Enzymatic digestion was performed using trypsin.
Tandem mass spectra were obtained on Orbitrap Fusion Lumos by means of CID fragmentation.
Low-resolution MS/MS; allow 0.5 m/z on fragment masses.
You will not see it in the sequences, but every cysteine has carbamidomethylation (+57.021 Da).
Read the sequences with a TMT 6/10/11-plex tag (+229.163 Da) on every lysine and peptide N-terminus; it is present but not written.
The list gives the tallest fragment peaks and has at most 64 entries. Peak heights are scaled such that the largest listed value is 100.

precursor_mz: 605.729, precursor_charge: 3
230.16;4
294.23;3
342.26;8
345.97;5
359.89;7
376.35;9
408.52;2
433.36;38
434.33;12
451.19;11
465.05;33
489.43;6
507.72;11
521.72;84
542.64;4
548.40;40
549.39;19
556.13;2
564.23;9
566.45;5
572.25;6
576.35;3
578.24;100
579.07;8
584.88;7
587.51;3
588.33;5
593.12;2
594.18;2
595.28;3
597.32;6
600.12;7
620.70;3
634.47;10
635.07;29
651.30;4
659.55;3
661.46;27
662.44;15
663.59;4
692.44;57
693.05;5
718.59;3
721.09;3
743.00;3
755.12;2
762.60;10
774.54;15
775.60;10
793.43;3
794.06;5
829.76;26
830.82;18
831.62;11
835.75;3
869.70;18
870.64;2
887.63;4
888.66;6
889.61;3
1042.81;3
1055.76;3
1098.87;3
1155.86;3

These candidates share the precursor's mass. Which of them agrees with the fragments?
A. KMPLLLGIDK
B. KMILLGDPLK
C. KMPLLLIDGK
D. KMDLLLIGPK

Select C (KMPLLLIDGK). Matched b and y ions stand at 13 for A, 9 for B, 17 for C and 7 for D.

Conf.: 0.99
Matched peaks:
| m/z | ion |
|---|---|
| 578.24 | b6++ |
| 521.72 | b5++ |
| 692.44 | b8++ |
| 548.40 | y3 |
| 433.36 | y2 |
| 465.05 | b4++ |
| 661.46 | y4 |
| 774.54 | y5 |
| 662.44 | y4 isotope |
| 434.33 | y2 isotope |
| 634.47 | b7++ |
| 775.60 | y5 isotope |
| 376.35 | y1 |
| 359.89 | b2++ |
| 887.63 | y6 |
| 294.23 | b1++ |
| 718.59 | b2 |
| 587.51 | b1 |